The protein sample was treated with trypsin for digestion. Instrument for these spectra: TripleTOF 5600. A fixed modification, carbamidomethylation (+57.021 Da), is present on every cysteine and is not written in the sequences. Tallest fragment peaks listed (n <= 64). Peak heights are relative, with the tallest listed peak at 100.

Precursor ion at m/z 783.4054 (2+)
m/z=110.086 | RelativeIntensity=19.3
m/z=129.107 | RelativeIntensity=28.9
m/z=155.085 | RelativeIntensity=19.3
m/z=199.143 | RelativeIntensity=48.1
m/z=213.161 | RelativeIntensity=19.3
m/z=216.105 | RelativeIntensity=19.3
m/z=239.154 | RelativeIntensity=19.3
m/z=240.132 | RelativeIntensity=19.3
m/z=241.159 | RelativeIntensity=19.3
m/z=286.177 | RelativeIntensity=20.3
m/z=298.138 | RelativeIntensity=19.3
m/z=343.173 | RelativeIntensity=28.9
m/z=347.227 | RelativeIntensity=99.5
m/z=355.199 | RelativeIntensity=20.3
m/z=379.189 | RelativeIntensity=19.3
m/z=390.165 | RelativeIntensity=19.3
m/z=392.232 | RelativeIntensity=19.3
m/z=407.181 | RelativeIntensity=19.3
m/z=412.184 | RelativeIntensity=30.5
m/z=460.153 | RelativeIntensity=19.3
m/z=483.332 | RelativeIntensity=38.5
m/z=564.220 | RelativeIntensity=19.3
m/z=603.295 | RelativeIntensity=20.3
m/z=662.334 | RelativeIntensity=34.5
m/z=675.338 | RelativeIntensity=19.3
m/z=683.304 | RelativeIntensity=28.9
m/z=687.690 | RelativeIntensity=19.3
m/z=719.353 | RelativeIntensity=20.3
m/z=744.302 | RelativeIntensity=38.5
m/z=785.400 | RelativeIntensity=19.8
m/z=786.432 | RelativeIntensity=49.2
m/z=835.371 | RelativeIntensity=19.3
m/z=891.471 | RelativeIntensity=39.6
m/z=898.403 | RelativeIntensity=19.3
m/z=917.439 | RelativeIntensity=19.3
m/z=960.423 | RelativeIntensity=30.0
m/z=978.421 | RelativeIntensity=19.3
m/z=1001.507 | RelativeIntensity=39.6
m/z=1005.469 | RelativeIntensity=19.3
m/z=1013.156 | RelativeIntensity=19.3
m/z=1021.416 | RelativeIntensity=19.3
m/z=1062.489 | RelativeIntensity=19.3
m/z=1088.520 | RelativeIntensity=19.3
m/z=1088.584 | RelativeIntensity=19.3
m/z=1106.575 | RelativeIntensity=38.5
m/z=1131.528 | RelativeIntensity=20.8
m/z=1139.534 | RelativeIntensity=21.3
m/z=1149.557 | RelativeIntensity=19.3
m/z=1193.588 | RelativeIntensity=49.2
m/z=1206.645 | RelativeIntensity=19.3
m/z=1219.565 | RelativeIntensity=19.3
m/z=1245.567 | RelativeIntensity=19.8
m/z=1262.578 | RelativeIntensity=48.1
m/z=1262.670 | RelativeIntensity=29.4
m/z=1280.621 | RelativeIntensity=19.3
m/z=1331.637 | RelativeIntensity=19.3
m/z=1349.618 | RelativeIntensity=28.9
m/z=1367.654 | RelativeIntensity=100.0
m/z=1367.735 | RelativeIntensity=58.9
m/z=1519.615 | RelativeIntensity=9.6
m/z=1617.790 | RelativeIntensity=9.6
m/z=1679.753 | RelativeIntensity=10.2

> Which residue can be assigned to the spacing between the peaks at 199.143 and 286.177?
A residue mass of 87.032, that of serine (S), matches the observed gap of 87.034.

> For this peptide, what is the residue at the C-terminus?
Serine [S].

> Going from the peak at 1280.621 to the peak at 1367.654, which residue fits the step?
Gap of 87.033 observed, consistent with residue mass 87.032 for serine (S).

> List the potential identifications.
VVSSSSQSSEIQKLS
Assignment confidence: 0.99

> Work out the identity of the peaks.
1367.65 is y13, 347.23 is y3, 786.43 is y7-H2O, 1193.59 is y11, 199.14 is b2, 891.47 is y8, 1001.51 is y9-H2O, 1106.58 is y10, 960.42 is b10-H2O, 1349.62 is y13-H2O, 286.18 is b3, 355.20 is b4-H2O, 675.34 is b7, 978.42 is b10, 1219.57 is b12, 1280.62 is y12

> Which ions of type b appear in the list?
b2, b3, b7, b10 and b12.

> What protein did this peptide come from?
Keratin, type I cytoskeletal 50 kDa-like isoform X1 (LOC109112079, A0A9Q9Z512), residues 443 to 457.

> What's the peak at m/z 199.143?
The signal at m/z 199.143 corresponds to b2, namely the first 2 residues (VV), charge 1+.

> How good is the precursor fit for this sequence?
The mass error is +1.2 ppm, as the calculated m/z is 783.4045.